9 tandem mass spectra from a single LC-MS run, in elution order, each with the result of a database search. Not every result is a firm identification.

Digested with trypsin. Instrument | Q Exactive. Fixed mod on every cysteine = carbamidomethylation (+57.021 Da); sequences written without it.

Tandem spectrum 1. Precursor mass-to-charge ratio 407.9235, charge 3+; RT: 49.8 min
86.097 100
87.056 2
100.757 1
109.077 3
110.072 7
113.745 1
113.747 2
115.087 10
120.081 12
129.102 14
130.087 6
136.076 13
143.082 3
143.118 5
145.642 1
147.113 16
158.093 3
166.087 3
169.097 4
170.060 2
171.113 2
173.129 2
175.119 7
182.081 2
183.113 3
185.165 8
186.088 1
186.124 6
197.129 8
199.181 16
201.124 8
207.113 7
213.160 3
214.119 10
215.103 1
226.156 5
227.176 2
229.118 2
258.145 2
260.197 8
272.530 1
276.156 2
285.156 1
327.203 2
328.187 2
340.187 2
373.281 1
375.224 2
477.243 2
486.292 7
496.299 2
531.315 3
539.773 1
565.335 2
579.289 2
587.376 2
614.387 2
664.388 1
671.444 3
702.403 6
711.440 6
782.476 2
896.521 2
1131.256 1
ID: LIVNAPKPEIK
Assignment confidence: 0.99
Modified residues: none
Peak annotations: 147.11: y(1), 260.20: y(2), 486.29: y(4), 614.39: y(5), 711.44: y(6), 782.48: y(7), 896.52: y(8), 227.18: b(2), 129.10: y(1)-18, 130.09: y(1)-17, 199.18: a(2), 158.09: int NA-28, 169.10: int AP, 185.17: int IV-28, 186.09: int NA, 186.12: int VN-28, 213.16: int IV, 214.12: int VN, 226.16: int PK, 285.16: int VNA, 327.20: int IVN, 340.19: int PEI, 565.34: int PKPEI, 86.10: imm(L/I), 87.06: imm(N)

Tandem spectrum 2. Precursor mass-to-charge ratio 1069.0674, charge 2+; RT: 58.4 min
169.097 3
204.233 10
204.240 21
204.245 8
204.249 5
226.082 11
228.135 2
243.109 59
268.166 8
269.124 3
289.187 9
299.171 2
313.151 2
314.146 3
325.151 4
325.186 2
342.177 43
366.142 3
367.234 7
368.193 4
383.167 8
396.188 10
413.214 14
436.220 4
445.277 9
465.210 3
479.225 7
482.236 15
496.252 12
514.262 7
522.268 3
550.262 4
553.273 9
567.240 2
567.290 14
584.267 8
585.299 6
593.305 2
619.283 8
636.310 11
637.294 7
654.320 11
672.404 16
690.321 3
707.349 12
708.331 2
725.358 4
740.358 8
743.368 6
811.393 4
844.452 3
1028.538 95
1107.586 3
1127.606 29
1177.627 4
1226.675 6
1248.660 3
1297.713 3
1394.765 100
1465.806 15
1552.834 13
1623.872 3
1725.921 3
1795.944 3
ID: none found

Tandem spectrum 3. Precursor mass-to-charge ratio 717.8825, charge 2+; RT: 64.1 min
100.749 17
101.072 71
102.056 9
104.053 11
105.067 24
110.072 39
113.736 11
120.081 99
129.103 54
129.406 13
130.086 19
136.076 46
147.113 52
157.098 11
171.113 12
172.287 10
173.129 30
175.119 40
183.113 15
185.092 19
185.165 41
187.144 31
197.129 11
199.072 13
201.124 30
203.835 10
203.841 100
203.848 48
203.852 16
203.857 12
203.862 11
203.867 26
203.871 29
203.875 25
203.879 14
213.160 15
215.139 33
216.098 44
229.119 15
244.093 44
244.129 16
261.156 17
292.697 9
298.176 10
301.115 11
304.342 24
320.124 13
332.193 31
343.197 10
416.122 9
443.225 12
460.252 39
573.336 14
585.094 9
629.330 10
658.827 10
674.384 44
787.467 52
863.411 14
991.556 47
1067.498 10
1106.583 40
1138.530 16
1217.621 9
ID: ISQDGFLTIQANK
Assignment confidence: 0.99
Modified residues: none
Peak annotations: 147.11: y(1), 261.16: y(2), 332.19: y(3), 460.25: y(4), 573.34: y(5), 674.38: y(6), 787.47: y(7), 991.56: y(9), 1106.58: y(10), 201.12: b(2), 129.10: y(1)-18, 130.09: y(1)-17, 244.13: y(2)-17, 443.23: y(4)-17, 1217.62: y(11)-17, 183.11: b(2)-18, 173.13: a(2), 301.12: int QDG, 320.12: int DGF, 343.20: int TIQ, 101.07: imm(Q), 120.08: imm(F)

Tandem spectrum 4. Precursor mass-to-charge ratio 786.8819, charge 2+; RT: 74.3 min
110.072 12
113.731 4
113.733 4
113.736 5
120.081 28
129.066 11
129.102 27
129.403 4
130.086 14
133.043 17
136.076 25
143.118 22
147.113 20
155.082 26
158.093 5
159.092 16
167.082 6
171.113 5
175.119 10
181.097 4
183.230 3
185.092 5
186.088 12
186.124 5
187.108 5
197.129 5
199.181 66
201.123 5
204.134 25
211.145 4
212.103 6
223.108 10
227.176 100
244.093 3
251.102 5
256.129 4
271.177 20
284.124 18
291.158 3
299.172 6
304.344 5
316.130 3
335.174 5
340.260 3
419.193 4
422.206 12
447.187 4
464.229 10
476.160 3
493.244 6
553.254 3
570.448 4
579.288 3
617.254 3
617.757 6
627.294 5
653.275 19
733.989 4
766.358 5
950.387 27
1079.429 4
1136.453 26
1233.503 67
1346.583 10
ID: none found

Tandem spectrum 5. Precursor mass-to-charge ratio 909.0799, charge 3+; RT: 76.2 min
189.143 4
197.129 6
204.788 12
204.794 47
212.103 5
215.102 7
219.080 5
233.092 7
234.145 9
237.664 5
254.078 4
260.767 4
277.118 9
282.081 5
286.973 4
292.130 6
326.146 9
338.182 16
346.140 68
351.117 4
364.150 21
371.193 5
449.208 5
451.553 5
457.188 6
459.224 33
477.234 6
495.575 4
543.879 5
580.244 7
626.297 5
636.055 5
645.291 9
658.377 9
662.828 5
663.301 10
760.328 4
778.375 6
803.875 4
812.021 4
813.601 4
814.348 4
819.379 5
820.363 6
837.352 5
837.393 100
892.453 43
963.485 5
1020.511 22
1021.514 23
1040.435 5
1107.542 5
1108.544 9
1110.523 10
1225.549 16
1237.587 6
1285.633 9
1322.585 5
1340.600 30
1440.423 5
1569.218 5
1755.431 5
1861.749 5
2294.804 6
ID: unassigned

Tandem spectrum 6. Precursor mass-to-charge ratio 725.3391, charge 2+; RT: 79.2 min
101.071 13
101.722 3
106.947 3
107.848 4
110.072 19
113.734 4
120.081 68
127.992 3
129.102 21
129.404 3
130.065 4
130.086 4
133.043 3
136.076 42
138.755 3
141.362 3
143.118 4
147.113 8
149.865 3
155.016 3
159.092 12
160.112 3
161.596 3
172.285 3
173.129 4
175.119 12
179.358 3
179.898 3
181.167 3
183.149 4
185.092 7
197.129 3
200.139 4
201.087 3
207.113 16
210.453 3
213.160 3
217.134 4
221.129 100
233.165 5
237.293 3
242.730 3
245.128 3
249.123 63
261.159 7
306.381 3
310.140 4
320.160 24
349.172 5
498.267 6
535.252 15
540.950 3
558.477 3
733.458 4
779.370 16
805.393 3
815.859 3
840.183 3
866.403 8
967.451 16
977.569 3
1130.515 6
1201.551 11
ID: unidentified

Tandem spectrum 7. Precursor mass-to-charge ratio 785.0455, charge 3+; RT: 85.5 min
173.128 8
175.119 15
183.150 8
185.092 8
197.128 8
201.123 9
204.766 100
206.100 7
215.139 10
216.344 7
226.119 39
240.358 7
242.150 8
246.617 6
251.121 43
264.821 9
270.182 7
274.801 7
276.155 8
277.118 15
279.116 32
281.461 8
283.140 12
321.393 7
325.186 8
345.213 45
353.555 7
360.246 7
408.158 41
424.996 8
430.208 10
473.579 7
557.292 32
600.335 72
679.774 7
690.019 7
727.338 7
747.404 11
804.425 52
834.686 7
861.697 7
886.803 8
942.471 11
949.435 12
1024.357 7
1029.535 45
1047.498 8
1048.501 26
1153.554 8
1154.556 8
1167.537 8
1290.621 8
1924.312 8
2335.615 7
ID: no reliable match

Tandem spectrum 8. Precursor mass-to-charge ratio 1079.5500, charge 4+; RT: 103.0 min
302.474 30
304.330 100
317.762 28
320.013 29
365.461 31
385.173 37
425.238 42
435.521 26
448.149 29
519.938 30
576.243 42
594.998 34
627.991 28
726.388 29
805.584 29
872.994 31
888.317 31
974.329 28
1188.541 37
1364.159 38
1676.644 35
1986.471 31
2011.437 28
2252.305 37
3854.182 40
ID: unassigned

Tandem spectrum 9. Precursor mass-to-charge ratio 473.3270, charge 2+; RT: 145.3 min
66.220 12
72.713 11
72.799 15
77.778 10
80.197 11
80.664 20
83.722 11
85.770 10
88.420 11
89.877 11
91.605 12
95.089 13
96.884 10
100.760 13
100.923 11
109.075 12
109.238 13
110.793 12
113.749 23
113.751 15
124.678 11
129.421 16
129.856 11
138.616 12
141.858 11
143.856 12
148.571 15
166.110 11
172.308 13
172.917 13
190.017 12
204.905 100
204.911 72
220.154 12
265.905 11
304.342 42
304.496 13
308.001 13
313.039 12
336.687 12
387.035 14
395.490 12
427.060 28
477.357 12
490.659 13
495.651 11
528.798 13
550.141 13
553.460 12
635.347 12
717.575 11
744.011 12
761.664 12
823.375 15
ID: no confident match